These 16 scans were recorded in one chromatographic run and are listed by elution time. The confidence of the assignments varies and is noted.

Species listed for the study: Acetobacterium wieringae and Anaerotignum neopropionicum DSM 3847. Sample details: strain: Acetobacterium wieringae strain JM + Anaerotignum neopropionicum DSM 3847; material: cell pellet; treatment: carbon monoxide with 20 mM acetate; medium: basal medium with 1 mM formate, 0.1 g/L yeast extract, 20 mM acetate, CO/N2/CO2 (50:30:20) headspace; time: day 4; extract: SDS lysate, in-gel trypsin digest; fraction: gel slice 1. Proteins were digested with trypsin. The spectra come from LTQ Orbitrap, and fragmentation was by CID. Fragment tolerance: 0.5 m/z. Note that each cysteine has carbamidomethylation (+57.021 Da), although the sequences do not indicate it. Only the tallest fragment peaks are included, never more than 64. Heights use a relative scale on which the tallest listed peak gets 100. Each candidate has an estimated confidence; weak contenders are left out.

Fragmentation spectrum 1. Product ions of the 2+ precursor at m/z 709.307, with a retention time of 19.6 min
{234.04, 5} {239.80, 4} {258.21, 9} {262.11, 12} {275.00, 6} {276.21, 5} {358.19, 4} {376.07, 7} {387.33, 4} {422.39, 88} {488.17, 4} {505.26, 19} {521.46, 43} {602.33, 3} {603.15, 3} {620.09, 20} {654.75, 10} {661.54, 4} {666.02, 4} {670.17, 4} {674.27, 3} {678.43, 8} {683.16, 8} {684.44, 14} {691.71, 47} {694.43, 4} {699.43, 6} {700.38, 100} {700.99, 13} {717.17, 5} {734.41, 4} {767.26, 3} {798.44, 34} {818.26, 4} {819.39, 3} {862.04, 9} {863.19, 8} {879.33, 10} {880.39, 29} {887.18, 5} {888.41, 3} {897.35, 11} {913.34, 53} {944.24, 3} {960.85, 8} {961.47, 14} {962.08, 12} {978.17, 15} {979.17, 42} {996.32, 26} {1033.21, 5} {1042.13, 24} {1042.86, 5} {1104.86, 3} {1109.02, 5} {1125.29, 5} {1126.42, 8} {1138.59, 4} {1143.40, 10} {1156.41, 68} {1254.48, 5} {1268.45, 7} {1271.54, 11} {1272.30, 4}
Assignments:
- y2 +QK, 275.00
- y3 +F, 422.39
- y4 +V, 521.46
- y5 +Y, 684.44
- y6 +N, 798.44
- y7 +D, 913.34
- y9 +NE, 1156.41
- b2 +CT, 262.11
- b3 +N, 376.07
- b4 +E, 505.26
- b5 +D, 620.09
- b6 +N, 734.41
- b7 +Y, 897.35
- b8 +V, 996.32
- b9 +F, 1143.40
- b10 +Q, 1271.54
- y2-NH3, 258.21
- y9-H2O, 1138.59
- b3-H2O, 358.19
- b4-NH3, 488.17
- b5-H2O, 602.33
- b6-NH3, 717.17
- b7-H2O, 879.33
- b7-NH3, 880.39
- b9-NH3, 1126.42
- b10-NH3, 1254.48
- a2, 234.04
- p-H2O^2, 700.38
First choice: CTNEDNYVFQK
Assignment confidence: confident
Other candidates: none in contention
Precursor neutral mass: 1416.599 Da

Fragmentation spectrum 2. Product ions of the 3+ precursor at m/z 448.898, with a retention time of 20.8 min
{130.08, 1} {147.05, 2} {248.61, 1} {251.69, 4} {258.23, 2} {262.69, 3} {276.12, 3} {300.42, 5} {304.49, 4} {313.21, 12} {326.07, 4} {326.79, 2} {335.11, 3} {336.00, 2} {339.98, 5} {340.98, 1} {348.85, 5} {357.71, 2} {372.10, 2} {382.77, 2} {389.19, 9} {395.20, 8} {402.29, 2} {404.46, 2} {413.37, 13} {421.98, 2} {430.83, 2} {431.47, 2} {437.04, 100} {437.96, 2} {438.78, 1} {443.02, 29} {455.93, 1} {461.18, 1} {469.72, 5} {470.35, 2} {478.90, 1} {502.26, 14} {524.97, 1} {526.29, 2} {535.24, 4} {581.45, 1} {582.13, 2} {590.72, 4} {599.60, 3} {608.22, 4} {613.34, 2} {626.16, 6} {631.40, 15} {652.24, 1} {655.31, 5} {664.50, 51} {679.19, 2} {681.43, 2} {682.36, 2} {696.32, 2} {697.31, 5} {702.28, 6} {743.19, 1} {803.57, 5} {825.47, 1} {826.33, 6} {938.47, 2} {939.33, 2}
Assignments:
- y3 +LEK, 389.19
- y4 +L, 502.26
- y4^2, 251.69
- y5 +E, 631.40
- y6 +A, 702.28
- y7 +T, 803.57
- y5-H2O, 613.34
- b3-H2O, 395.20
- b5-H2O^2, 313.21
- b6-NH3, 697.31
- b7-NH3, 826.33
- b3 or b7-H2O^2, 413.37
- p-H2O^3, 443.02
First choice: QFHETAELLEK
Assignment confidence: confident
Other candidates: none in contention
Precursor neutral mass: 1343.672 Da

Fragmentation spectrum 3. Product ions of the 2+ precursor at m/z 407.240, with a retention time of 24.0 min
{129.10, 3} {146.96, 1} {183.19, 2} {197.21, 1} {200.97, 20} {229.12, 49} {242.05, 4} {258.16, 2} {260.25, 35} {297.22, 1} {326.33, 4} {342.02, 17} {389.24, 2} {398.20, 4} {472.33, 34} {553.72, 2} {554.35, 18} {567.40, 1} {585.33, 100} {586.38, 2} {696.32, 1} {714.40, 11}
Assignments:
- y2 +IK, 260.25
- y4 +PD, 472.33
- y5 +I, 585.33
- y6 +E, 714.40
- b2 +VE, 229.12
- b3 +I, 342.02
- b5 +PD, 554.35
- y1-H2O, 129.10
- y2-H2O, 242.05
- y5-H2O, 567.40
- a2, 200.97
- p-H2O^2, 398.20
- y5 isotope, 586.38
First choice: VEIPDIK
Assignment confidence: confident
Other candidates: none in contention
Precursor neutral mass: 812.465 Da

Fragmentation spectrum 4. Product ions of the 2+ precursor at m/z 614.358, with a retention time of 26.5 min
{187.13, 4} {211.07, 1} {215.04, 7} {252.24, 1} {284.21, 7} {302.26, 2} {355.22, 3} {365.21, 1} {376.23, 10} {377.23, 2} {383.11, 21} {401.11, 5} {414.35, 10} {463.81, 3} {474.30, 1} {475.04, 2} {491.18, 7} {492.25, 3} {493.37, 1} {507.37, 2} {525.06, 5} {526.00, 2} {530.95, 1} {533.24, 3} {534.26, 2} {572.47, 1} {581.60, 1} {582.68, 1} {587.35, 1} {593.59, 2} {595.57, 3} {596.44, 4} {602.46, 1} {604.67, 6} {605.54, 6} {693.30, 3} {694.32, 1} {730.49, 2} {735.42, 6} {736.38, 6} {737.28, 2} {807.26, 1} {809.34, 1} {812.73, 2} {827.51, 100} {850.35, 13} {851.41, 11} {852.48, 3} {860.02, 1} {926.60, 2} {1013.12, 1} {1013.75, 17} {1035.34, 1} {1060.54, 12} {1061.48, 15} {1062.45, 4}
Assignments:
- y8, 827.51
- y8^2, 414.35
- y9 +V, 926.60
- y9^2, 463.81
- y10 +S, 1013.75
- y10^2, 507.37
- b2 +TI, 215.04
- b4 +SV, 401.11
- b3-H2O, 284.21
- b4-H2O, 383.11
- a2, 187.13
- p-H2O^2, 605.54
First choice: TISVPGTNAVIR
Assignment confidence: probable
Other candidates: none in contention
Precursor neutral mass: 1226.701 Da

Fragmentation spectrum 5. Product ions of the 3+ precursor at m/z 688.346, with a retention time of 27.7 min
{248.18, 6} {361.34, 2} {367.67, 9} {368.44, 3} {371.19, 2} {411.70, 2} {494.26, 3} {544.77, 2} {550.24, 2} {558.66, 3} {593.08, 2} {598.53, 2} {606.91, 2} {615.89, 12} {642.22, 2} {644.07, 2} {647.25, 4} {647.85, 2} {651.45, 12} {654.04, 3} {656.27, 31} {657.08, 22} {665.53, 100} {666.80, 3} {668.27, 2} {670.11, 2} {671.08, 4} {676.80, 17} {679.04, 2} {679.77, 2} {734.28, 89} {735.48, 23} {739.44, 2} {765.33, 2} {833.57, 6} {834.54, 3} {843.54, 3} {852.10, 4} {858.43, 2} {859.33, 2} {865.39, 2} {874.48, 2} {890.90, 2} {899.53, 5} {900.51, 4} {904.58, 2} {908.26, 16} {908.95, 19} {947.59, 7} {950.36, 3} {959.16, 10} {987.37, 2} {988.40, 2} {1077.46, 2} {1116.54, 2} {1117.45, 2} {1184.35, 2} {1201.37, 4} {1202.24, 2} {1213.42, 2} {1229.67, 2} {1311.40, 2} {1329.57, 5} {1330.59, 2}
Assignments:
- y2 +TK, 248.18
- y6, 734.28
- y6^2, 367.67
- y7 +V, 833.57
- y8 +N, 947.59
- y11^2 +TEE, 654.04
- b9, 987.37
- b9^2, 494.26
- b10 +E, 1116.54
- b10^2, 558.66
- b11^2 +N, 615.89
- b12 +V, 1329.57
- b12^2, 665.53
- b15^2 +PEF, 852.10
- b16^2 +I, 908.26
- b17^2 +T, 959.16
- b7-H2O, 739.44
- b11-H2O^2, 606.91
- b12-H2O^2, 656.27
- b16-H2O^2, 899.53
- y7 isotope, 834.54
- b9 isotope, 988.40
- b12 isotope, 1330.59
First choice: ELKADEATEENVPEFITK
Assignment confidence: confident
Other candidates: none in contention
Precursor neutral mass: 2062.016 Da

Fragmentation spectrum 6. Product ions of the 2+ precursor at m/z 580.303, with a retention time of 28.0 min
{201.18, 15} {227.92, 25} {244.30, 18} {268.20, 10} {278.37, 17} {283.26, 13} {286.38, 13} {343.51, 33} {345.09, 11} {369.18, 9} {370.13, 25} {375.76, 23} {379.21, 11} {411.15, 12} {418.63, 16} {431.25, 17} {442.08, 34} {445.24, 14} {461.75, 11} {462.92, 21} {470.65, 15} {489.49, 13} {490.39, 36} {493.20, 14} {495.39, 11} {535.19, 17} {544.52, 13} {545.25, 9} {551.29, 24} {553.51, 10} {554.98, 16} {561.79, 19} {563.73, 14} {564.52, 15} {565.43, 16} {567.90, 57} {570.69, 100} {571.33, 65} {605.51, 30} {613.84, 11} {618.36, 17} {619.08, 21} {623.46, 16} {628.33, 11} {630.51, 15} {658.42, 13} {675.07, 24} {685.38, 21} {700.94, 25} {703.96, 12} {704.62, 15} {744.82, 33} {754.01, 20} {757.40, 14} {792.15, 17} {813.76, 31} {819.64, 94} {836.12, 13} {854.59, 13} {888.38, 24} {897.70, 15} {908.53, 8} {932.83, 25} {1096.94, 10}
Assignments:
- y4, 490.39
- y5 +D, 605.51
- y6 +V, 704.62
- y7 +D, 819.64
- y8 +I, 932.83
- b9-H2O, 854.59
- p-H2O^2, 571.33
First choice: GIGIDVDDSIR
Assignment confidence: confident
Other candidates: none in contention
Precursor neutral mass: 1158.591 Da

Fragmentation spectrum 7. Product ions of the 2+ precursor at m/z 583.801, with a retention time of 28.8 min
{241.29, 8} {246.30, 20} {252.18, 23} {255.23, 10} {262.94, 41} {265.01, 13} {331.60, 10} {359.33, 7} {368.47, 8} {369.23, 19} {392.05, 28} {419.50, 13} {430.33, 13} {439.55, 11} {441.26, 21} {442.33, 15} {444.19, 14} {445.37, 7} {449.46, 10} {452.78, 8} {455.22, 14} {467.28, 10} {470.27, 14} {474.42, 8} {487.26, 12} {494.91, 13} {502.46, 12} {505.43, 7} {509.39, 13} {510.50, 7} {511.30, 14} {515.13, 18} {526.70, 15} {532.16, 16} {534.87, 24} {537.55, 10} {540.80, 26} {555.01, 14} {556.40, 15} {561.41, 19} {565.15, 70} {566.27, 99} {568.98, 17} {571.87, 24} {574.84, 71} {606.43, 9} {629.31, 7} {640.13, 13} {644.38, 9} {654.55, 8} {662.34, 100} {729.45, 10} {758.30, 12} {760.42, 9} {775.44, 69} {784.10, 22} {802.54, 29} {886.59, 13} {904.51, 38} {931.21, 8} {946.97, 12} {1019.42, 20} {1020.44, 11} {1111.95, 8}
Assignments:
- y2 +VK, 246.30
- y3 +L, 359.33
- y4 +D, 474.42
- y5 +S, 561.41
- y6 +T, 662.34
- y7 +L, 775.44
- y8 +E, 904.51
- y8^2, 452.78
- y9 +D, 1019.42
- b2 +FD, 262.94
- b3 +E, 392.05
- b4 +L, 505.43
- b5 +T, 606.43
- y6-H2O, 644.38
- b4-H2O, 487.26
- p-H2O^2, 574.84
First choice: FDELTSDLVK
Assignment confidence: confident
Other candidates: none in contention
Precursor neutral mass: 1165.587 Da

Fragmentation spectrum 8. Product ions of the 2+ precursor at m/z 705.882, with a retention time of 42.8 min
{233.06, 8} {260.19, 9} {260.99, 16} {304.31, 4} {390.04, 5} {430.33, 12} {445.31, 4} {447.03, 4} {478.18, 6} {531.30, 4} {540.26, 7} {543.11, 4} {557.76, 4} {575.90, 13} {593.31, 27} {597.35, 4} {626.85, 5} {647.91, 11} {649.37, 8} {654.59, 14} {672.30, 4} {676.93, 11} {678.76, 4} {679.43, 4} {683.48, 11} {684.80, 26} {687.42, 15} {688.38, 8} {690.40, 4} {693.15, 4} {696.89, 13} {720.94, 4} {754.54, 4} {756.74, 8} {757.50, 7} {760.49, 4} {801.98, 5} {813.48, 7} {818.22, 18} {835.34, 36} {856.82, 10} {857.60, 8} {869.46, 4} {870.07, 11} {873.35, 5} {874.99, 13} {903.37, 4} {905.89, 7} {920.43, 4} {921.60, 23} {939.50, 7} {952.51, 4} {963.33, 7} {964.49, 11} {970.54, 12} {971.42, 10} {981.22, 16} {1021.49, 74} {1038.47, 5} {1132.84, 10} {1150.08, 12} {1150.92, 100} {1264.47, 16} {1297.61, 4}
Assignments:
- y2 +LK, 260.19
- y4 +GI, 430.33
- y5 +Y, 593.31
- y7 +EL, 835.34
- y8 +E, 964.49
- y9 +G, 1021.49
- y11 +FE, 1297.61
- y11^2, 649.37
- b2 +LF, 260.99
- b3 +E, 390.04
- b4 +G, 447.03
- b7 +EEL, 818.22
- b8 +Y, 981.22
- b9 +G, 1038.47
- b11 +IL, 1264.47
- b8-H2O, 963.33
- a2, 233.06
- y10^2 or b5, 575.90
- p-H2O^2, 696.89
First choice: LFEGEELYGILK
Assignment confidence: confident
Other candidates: none in contention
Precursor neutral mass: 1409.749 Da

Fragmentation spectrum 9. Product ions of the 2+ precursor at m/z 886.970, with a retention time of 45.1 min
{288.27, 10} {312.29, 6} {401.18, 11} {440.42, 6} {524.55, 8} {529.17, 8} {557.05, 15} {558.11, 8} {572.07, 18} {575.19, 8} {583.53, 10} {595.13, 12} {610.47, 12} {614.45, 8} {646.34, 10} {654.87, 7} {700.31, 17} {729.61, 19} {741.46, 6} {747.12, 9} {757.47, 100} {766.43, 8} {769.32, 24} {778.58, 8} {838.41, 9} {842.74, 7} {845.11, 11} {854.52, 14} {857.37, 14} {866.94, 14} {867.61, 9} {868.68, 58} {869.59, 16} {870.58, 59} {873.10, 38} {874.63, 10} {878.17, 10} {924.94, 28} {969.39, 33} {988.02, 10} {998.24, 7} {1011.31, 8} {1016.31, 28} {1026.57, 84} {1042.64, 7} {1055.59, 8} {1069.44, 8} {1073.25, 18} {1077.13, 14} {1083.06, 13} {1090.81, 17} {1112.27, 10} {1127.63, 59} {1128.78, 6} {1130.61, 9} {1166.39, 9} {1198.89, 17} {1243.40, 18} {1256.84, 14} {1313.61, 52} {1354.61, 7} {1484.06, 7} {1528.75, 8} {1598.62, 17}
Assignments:
- y2 +LR, 288.27
- y3 +L, 401.18
- y6 +GIE, 700.31
- y7 +G, 757.47
- y8 +I, 870.58
- y9 +V, 969.39
- y10 +G, 1026.57
- y11 +T, 1127.63
- y13 +DA, 1313.61
- b5, 575.19
- b6 +A, 646.34
- b7 +T, 747.12
- b10 +GVI, 1016.31
- b11 +G, 1073.25
- b12 +G, 1130.61
- b13 +I, 1243.40
- b16 +ELL, 1598.62
- b5-H2O, 557.05
- b10-H2O, 998.24
- b12-H2O, 1112.27
- b14-H2O, 1354.61
- p-H2O^2, 878.17
- y11 isotope, 1128.78
First choice: CEGIDATGVIGGIELLR
Assignment confidence: confident
Other candidates: none in contention
Precursor neutral mass: 1771.925 Da

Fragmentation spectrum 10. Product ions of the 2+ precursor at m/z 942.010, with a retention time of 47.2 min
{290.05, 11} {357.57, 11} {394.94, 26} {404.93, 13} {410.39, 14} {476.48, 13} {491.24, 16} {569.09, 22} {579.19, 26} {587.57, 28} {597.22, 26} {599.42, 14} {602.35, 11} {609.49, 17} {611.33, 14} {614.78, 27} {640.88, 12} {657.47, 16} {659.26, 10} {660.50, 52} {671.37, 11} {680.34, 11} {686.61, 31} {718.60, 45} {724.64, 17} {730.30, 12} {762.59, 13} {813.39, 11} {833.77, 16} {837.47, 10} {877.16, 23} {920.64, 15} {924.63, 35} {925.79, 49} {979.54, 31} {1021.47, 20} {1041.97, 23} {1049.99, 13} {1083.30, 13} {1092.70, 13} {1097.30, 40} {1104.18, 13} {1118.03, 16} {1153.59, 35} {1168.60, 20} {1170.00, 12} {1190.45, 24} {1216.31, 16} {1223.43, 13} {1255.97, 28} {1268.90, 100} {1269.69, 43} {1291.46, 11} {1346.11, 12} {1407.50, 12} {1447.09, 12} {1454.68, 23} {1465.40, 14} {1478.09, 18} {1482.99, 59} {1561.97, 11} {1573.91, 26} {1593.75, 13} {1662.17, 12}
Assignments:
- y6, 476.48
- y8 +LA, 660.50
- y13, 1153.59
- y14 +D, 1268.90
- y16 +TI, 1482.99
- b7, 730.30
- b6-H2O, 597.22
- b10-H2O, 979.54
- b11-H2O, 1092.70
First choice: EAAETIDGPLLILAGAGSGK
Assignment confidence: probable
Other candidates: none in contention
Precursor neutral mass: 1882.005 Da

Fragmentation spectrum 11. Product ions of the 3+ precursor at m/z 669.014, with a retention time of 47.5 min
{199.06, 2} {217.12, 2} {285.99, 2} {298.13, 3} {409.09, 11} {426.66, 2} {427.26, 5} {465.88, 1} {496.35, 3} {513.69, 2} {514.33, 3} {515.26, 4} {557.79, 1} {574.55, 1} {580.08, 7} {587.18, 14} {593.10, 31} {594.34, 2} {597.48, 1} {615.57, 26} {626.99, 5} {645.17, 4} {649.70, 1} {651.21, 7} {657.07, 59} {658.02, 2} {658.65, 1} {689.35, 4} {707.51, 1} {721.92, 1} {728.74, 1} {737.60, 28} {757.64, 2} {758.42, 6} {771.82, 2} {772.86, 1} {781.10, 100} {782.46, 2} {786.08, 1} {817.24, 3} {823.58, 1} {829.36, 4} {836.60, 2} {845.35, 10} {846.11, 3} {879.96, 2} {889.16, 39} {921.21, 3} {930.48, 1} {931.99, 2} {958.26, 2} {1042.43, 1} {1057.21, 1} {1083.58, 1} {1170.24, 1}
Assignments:
- y6, 689.35
- y7^2 +K, 409.09
- y10^2 +EVL, 580.08
- y11^2 +A, 615.57
- y13^2 +ML, 737.60
- y14^2 +S, 781.10
- y15^2 +E, 845.35
- y16^2 +S, 889.16
- y16^3, 593.10
- y16-H2O^3, 587.18
- b3-H2O, 298.13
- b4-H2O, 427.26
- b5-H2O, 514.33
- b6-H2O, 645.17
- b7-H2O, 758.42
- b8-H2O, 829.36
First choice: EVSESMLAEVLKDANELK
Assignment confidence: confident
Other candidates: none in contention
Precursor neutral mass: 2004.020 Da

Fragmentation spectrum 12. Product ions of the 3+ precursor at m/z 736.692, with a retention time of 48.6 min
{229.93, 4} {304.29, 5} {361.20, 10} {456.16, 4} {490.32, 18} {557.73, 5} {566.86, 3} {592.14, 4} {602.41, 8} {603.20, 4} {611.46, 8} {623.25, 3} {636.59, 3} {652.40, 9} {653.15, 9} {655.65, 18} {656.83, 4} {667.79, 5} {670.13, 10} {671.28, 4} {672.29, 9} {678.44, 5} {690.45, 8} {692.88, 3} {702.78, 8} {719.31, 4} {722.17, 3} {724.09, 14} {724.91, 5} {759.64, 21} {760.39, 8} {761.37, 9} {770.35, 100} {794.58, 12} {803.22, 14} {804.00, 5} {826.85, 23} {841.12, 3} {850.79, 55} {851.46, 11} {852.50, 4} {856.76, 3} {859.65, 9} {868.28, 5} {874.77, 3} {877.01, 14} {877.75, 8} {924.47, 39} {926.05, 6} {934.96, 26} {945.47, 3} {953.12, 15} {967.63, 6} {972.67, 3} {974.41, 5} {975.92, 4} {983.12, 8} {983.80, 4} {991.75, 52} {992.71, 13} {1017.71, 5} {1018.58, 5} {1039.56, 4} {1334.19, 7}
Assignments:
- y2 +ER, 304.29
- y3 +G, 361.20
- y4 +E, 490.32
- y6 +SL, 690.45
- y7 +A, 761.37
- b13^2, 611.46
- b14^2 +L, 667.79
- b16^2 +IA, 759.64
- b17^2 +S, 803.22
- b19^2 +LE, 924.47
- b20^2 +G, 953.12
- b21^2 +E, 1017.71
- y6-H2O, 672.29
- b12-H2O^2, 566.86
- b13-H2O^2, 602.41
- b17-H2O^2, 794.58
- b18-H2O^2, 850.79
First choice: AGAGAFVCGEETALIASLEGER
Assignment confidence: probable
Other candidates: none in contention
Precursor neutral mass: 2207.054 Da

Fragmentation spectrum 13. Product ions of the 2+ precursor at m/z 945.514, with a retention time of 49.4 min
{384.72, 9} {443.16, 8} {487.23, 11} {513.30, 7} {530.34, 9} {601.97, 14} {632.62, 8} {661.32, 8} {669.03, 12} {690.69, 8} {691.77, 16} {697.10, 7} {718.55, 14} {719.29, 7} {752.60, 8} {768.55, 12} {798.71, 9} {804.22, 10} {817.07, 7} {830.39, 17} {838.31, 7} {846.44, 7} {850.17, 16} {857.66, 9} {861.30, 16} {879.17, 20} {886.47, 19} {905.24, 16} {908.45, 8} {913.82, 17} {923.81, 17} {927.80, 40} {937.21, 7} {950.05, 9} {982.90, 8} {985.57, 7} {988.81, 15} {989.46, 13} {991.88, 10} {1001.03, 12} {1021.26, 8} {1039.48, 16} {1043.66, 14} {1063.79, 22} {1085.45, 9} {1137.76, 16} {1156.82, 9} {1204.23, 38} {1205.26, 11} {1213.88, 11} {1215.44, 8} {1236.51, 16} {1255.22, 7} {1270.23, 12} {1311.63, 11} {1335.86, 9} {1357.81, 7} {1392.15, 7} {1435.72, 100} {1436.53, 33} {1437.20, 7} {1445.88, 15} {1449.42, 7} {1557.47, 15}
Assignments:
- y7, 804.22
- y8 +T, 905.24
- b5, 530.34
- b9, 886.47
- b10 +V, 985.57
- b12 +TE, 1215.44
- b15 +LTQ, 1557.47
- y4-H2O, 443.16
First choice: DTSLLSVIGVTELTQTGR
Assignment confidence: probable
Other candidates: none in contention
Precursor neutral mass: 1889.013 Da

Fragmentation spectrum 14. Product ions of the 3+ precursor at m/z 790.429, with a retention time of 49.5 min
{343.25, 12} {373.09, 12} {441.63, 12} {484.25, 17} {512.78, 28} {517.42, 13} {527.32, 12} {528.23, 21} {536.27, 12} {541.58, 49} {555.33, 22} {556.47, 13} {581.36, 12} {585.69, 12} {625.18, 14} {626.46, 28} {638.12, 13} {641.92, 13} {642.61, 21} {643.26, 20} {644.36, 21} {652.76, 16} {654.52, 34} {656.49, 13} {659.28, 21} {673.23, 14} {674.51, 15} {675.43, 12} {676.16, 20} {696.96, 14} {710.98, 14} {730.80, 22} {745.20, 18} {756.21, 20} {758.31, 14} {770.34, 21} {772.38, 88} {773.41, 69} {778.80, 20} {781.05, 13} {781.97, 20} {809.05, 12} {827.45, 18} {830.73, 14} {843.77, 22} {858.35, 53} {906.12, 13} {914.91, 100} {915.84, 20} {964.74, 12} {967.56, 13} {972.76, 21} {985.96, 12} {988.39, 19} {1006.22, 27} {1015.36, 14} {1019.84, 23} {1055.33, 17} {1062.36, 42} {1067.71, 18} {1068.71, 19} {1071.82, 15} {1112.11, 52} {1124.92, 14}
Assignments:
- y5, 541.58
- y6 +I, 654.52
- y14^2, 772.38
- y19^2, 1015.36
- y20^2 +I, 1071.82
- b10, 1068.71
- b16^2, 858.35
- b21^2, 1112.11
- b6 or b12^2, 642.61
First choice: NLIEATQGQINTATEMIPIALK
Assignment confidence: probable
Other candidates: none in contention
Precursor neutral mass: 2368.265 Da

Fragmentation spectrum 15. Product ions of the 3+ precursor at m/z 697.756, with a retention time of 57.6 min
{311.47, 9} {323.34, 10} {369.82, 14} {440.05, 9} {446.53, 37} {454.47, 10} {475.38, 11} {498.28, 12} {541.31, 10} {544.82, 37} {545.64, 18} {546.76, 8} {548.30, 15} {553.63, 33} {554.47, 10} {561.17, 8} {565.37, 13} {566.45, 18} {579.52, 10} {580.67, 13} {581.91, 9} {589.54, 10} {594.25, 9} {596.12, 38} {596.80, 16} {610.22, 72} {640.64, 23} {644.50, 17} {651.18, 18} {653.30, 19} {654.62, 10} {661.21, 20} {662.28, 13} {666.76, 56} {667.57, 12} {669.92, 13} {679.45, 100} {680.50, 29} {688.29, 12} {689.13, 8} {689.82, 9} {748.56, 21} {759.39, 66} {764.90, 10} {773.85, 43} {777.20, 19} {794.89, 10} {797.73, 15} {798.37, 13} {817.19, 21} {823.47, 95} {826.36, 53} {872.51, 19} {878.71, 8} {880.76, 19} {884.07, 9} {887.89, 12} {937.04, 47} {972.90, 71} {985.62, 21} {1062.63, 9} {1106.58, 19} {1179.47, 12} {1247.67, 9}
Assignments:
- y4, 446.53
- y6 +VV, 644.50
- y7 +D, 759.39
- y8 +L, 872.51
- y9 +I, 985.62
- y11^2 +TA, 579.52
- y14^2 +PQI, 748.56
- y15^2 +V, 798.37
- y16^2 +G, 826.36
- b7, 596.12
- b12, 1106.58
- b12^2, 553.63
- b13^2 +I, 610.22
- b14^2 +L, 666.76
- b16^2 +DV, 773.85
- b17^2 +V, 823.47
- b18^2 +E, 887.89
- b20^2 +VA, 972.90
- b12-H2O^2, 544.82
First choice: VVAGIGVPQITAILDVVEVAK
Assignment confidence: confident
Other candidates: none in contention
Precursor neutral mass: 2090.246 Da

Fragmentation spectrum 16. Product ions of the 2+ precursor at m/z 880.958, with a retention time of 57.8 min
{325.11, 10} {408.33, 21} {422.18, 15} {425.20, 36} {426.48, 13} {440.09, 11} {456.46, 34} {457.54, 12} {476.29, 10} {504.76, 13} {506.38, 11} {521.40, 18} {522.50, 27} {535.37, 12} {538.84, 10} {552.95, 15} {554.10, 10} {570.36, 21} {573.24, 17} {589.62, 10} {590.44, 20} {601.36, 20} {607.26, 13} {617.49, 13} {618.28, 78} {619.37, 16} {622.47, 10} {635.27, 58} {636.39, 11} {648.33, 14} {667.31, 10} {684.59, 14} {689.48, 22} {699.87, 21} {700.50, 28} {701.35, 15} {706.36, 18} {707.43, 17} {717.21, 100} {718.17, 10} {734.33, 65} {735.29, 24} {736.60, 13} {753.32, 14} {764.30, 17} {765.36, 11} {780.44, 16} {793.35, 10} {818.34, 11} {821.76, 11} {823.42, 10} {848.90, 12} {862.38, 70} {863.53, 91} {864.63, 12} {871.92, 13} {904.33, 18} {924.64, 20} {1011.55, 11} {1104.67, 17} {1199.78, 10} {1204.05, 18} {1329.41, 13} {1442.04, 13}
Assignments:
- y8, 862.38
- y10 +EI, 1104.67
- y10^2, 552.95
- p-H2O^2, 871.92
First choice: LESDLVEIMEAVIDGK
Assignment confidence: possible
Other candidates: DLNINPDDRLKTMSK at M+1 (unlikely)
More than one sequence is compatible with the scan.
Precursor neutral mass: 1759.901 Da